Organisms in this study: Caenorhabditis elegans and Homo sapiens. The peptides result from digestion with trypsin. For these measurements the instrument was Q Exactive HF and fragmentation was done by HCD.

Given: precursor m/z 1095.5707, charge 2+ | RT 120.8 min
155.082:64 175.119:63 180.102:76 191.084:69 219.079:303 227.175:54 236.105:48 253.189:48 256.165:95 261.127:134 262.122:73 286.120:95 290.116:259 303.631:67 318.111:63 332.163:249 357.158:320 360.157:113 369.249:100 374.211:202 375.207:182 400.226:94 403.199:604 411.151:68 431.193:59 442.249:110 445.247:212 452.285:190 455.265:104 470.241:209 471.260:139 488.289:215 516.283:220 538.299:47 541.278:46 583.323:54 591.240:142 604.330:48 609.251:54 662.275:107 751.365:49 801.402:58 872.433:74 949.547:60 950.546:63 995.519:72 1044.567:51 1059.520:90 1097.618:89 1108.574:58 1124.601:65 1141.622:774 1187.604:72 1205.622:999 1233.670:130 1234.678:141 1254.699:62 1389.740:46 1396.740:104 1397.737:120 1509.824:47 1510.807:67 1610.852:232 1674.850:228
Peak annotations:
y5	604.330
y6	751.365
y9	1108.574
y10	1205.622
y12	1389.740
y15	1674.850
b2	227.175
b3	374.211
b4	445.247
b5	516.283
b8	801.402
b9	872.433
y9-64	1044.567
y10-64	1141.622
y10-18	1187.604
y15-64	1610.852
b5-64	452.285
a5	488.289
int PGM	286.120
int M(ox)AA	290.116
int LM(ox)A	332.163
int APGM	357.158
int LM(ox)AA	403.199
int IPPF	455.265
int PGMAI	470.241
Interpretation: ILM(ox)AAPGMAIPPFIM(ox)NTLEK - 99%
Mods: oxidation on M3 and oxidation on M15
Chemical formula: C99H164N22O27S3
Monoisotopic mass: 2189.1298 Da
Mass error: -1.4 ppm
Share of listed intensity explained: 61%
Bonds covered: 10 of 19
Protein: Sideroflexin-1 (SFXN1, Q9H9B4)
Protein positions: 234-253
Organism: Homo sapiens
Precursor neutral mass: 2189.127 Da
Order not shown by the fragments: P6-M8, P12-I14, N16-K20